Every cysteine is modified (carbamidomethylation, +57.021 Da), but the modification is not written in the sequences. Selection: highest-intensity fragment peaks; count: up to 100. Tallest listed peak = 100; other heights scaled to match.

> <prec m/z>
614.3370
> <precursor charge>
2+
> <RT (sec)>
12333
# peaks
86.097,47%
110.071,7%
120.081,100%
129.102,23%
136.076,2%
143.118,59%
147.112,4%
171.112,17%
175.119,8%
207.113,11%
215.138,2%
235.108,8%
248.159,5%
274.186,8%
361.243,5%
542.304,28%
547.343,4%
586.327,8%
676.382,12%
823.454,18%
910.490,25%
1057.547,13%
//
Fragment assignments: 147.112: y1, 248.159: y2, 361.243: y3, 547.343: y5, 676.382: y6, 823.454: y7, 910.490: y8, 1057.547: y9, 171.112: b2, 129.102: y1-H2O, 143.118: a2, 207.113: int. FS-CO, 215.138: int. LT, 235.108: int. FS, 86.097: imm. L/I, 120.081: imm. F
Best match: GIFSFESVLTK (confidence 0.99)
Modifications: none | Molecular formula: C58H90N12O17 | Precursor error: +3.9 ppm | Protein match: DUF6602 domain-containing protein (PP_3707, Q88GL4) | Neutral mass: 1226.659 Da

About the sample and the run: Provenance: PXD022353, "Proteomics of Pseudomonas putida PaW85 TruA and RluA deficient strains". The sample was sourced from Pseudomonas putida KT2440. Sample details: strain: PaW85 (KT2440 isogenic); material: whole cells; genotype: rluA deletion; medium: M9 glucose + casamino acids; time: mid-log phase. Peptides were generated by digestion with trypsin. Data were collected on LTQ Orbitrap XL.